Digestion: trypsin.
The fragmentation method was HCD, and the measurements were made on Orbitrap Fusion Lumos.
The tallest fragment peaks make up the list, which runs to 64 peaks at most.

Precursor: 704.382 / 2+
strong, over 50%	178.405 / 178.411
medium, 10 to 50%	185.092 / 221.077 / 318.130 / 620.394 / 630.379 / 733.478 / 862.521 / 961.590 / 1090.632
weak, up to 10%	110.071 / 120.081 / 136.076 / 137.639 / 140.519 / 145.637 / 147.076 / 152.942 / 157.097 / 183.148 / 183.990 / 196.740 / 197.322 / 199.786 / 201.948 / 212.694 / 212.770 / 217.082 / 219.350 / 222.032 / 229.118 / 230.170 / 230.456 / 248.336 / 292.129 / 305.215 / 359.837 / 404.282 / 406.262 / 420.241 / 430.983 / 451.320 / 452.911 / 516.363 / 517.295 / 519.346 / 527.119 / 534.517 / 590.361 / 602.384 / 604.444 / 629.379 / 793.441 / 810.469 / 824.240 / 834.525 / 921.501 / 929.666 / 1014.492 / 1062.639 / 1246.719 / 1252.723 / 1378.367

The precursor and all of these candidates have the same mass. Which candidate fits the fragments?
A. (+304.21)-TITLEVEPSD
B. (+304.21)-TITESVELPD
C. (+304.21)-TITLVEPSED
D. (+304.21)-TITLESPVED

The answer is A, (+304.21)-TITLEVEPSD. Matching b and y ions: 9 for A, 3 for B, 5 for C and 5 for D.

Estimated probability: 0.99
Marked peaks:
221.077  y2
305.215  whole tag
318.130  y3
406.262  b1
519.346  b2
602.384  b3-H2O
620.394  b3
733.478  b4
834.525  a5
862.521  b5
961.590  b6
1062.639  a7
1090.632  b7